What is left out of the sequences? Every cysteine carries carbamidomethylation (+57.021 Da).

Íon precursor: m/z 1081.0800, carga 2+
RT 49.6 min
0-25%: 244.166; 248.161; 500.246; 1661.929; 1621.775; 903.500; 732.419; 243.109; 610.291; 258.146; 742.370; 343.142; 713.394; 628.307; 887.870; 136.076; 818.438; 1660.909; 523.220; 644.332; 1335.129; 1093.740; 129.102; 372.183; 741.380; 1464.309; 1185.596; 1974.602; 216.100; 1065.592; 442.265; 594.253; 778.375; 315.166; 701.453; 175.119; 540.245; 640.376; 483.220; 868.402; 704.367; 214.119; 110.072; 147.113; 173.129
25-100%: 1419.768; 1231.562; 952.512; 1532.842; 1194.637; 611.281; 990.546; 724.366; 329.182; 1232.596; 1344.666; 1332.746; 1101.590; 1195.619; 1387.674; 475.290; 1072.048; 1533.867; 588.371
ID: SGLNQGAISTLQSSDILNLTK with an M+1 precursor
Conf.: very likely
Modified residues: none | Formula: C91H158N26O34 | Theoretical neutral mass: 2159.1434 Da | Intensity explained: 55% | Bond coverage: 14 of 20 | Taxon: Homo sapiens | Precursor neutral mass: 2160.145 Da (M+1 peak) | Stretches of unproven order: S1-L3, G6-A7, T10-Q12, N18-L19
Fragment ions: y1-H2O = 129.102; y1 = 147.113; int. QS = 216.100; int. NQ = 243.109; y2 = 248.161; b3 = 258.146; int. LQS = 329.182; b4 = 372.183; int. LNLT = 442.265; y4 = 475.290; b5-NH3 = 483.220; b5 = 500.246; b6-NH3 = 540.245; y5 = 588.371; b7-H2O = 610.291; b7-NH3 = 611.281; b7 = 628.307; y6 = 701.453; a8 = 713.394; b8-NH3 = 724.366; b8 = 741.380; y8 = 903.500; y9 = 990.546; precursor-NH3^2 = 1072.048; y10-NH3 = 1101.590; y12 = 1332.746; b14 = 1344.666; y13 = 1419.768; y14 = 1532.842; y16 = 1660.909

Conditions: Sample source (organism): Homo sapiens. Proteolysis: trypsin. Which fragmentation method? HCD.